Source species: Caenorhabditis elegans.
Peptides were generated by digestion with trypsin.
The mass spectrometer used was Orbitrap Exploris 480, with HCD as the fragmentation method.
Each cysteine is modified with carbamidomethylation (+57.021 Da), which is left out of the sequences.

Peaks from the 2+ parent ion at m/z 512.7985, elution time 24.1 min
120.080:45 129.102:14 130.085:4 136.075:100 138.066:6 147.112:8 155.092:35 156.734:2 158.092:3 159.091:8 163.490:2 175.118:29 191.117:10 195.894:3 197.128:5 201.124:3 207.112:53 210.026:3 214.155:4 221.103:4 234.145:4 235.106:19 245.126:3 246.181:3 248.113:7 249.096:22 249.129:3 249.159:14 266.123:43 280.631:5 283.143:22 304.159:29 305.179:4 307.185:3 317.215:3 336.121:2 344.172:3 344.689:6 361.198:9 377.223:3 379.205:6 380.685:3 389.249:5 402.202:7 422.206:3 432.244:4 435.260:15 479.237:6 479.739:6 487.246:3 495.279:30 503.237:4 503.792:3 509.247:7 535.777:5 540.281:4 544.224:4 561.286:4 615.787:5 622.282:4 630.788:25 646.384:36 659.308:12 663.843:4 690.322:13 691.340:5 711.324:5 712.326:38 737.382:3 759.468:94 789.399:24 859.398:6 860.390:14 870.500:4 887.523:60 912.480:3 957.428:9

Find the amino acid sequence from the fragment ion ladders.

The precursor m/z of 512.7985 at charge 2+ translates to a neutral mass of 1023.582 Da.

Reading the y ions from the C-terminus, with water plus a proton (19.018) as the start:
y1 175.118: +156.100 = R
y3 389.249: +214.131 = possibly L/I + T
y ion 646.384: +257.135 = possibly A + W, or E + K, or R + T
y ion 759.468: +113.084 = L/I
y ion 887.523: +128.055 = Q
Between the last y ion and the whole peptide (MH+): 137.07 = H

Here is the b series, read from the N-terminus and starting from a proton (1.007):
b2 266.123: +265.116 = possibly H + Q
b3 379.205: +113.082 = L/I
b ion 737.382: +358.177 = a gap that this step does not resolve
From: last b ion; to: whole peptide (MH+ - H2O); difference: 269.20 = possibly L/I + R

Between the cleavages of b 737.382 and y 389.249, by the precursor mass: 101.03 = T
Between the cleavages of b 737.382 and y 175.118, by the precursor mass: 113.10 = L/I

Reading, N- to C-terminus: HQL[257.135]TLR (unresolved stretches are given as masses). L = Leu or Ile.

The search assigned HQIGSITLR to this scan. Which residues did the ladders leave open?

GSI accounts for the 257.135 gap (calc. 257.138).
Total: 1023.583 Da calculated, 1023.582 Da from the precursor.

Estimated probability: 99%
Labelled peaks: 175.118: y1, 389.249: y3, 646.384: y6, 759.468: y7, 887.523: y8, 266.123: b2, 379.205: b3, 737.382: b7, 158.092: y1-NH3, 870.500: y8-NH3, 435.260: y8-H2O(2+), 248.113: b2-H2O, 249.096: b2-NH3, 361.198: b3-H2O, 503.792: p-H2O(2+)